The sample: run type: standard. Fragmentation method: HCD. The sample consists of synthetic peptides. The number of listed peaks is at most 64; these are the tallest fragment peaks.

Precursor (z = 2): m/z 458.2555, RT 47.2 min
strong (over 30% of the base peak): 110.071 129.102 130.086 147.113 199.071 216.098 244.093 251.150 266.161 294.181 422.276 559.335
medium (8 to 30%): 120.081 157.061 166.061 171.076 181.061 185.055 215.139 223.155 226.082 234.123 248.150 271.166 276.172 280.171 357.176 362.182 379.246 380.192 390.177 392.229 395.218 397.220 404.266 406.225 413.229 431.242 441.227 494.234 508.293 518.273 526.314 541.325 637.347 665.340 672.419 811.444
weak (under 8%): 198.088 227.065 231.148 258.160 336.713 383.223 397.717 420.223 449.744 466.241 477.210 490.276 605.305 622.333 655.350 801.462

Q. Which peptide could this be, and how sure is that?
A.
  NELHKFK [firm]

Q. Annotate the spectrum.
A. 110.071 [Imm-H], 120.081 [Imm-F], 129.102 [y_1-H2O], 130.086 [y_1-NH3], 147.113 [y_1], 216.098 [a_2], 223.155 [internal LH-CO], 226.082 [b_2-H2O], 227.065 [b_2-NH3], 244.093 [b_2], 251.150 [internal LH], 266.161 [internal HK], 276.172 [y_2-H2O], 280.171 [y_4++], 294.181 [y_2], 336.713 [y_5++], 357.176 [b_3], 362.182 [internal ELH-H2O], 379.246 [internal LHK], 380.192 [internal ELH], 392.229 [y_6-H2O++], 404.266 [y_3-H2O], 413.229 [internal HKF], 422.276 [y_3], 449.744 [p-NH3++], 466.241 [a_4], 477.210 [b_4-NH3], 494.234 [b_4], 526.314 [internal LHKF], 541.325 [y_4-H2O], 559.335 [y_4], 605.305 [b_5-NH3], 622.333 [b_5], 672.419 [y_5], 801.462 [y_6]